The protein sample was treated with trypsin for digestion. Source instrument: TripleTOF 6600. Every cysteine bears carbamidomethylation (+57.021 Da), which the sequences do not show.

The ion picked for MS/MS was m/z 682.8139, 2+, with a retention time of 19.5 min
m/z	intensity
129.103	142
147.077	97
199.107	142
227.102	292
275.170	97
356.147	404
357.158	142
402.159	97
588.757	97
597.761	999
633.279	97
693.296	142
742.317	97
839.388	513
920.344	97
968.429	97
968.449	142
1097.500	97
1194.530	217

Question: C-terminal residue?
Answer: Residue: glutamine (Q).

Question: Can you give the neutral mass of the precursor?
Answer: It is 1363.613 Da, since (m/z − 1.00728) × 2 gives that value.

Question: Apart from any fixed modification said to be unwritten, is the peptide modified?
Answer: Nope.

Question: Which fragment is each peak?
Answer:
147.077	y1
275.170	y2
742.317	y6
839.388	y7
968.429	y8
1097.500	y9
1194.530	y10
597.761	y10²⁺
633.279	y11²⁺
588.757	y10-H2O²⁺
199.107	internal PE-CO
227.102	internal PE
356.147	internal PEE
693.296	internal PGSCYK

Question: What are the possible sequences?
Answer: VAPEEPGSCYKQ (very strong, 99%)

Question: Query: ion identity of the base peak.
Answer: The peak at m/z 597.761 is the ion y10²⁺, which here means the last 10 residues (PEEPGSCYKQ), charge 2+.

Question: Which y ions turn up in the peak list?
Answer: y1, y2, y6, y7, y8, y9, y10 and y11.

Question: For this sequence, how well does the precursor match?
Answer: Calculated m/z 682.8112 implies an error of +4.0 ppm.

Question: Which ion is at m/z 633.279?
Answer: Assignment for m/z 633.279: y11²⁺, i.e. the last 11 residues (APEEPGSCYKQ), charge 2+.